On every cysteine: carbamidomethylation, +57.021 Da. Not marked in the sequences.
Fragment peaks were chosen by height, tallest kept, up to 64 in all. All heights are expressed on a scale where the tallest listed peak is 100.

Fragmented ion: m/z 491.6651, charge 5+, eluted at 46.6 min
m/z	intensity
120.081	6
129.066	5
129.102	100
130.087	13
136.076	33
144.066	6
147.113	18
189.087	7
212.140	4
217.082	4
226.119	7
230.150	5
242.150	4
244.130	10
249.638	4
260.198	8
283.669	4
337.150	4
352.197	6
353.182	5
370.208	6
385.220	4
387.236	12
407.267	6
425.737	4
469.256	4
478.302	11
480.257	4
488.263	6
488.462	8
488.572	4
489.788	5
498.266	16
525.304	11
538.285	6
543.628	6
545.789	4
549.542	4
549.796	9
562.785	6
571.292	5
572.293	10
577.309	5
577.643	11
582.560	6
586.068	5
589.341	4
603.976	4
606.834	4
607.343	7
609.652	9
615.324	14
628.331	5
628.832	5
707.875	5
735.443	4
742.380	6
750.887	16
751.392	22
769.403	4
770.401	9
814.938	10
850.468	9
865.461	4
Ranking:
1. [+42.0106]-AKQQINTKSSNYAKDKEAFLK, probability 0.99
Modifications: acetylation on the N-terminus
Elemental formula: C108H176N30O35
Calculated monoisotopic mass: 2453.2914 Da
Bonds covered: 17 of 20
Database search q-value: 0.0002
Protein's organism: Trichoplusia ni
Order not fixed by the main ion series: A1-K2, S9-N11
Assigned peaks:
imm(F): 120.08
y1-H2O: 129.10
y1-NH3: 130.09
imm(Y): 136.08
y1: 147.11
TK-H2O internal: 212.14
TK internal: 230.15
b2: 242.15
KD internal: 244.13
b4^2: 249.64
y2: 260.20
b3-H2O: 352.20
b3-NH3: 353.18
b3: 370.21
KQQ internal: 385.22
y3: 407.27
y7^2: 425.74
b8-NH3^2: 469.26
y4: 478.30
b4-H2O: 480.26
precursor-NH3^5: 488.26
precursor-NH3^5 iso1: 488.46
y8^2: 489.79
b4: 498.27
y9^2: 525.30
y14^3: 543.63
y15^3: 577.31
y15^3 iso1: 577.64
y5-H2O: 589.34
y10^2: 606.83
y5: 607.34
y16^3: 615.32
y6: 735.44
y13-NH3^2: 742.38
y13^2: 750.89
y13^2 iso1: 751.39
y14^2: 814.94
y7: 850.47
y15^2: 865.46

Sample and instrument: The biological source of the sample is Trichoplusia ni. Experimental condition: strain: High Five cells; material: purified recombinant human UBR4/KCMF1/CALM1 complex with copurified insect proteins; extract: HisTrap affinity and size-exclusion purification. The digesting enzyme was Asp-N. These are HCD spectra acquired on Orbitrap Exploris 480.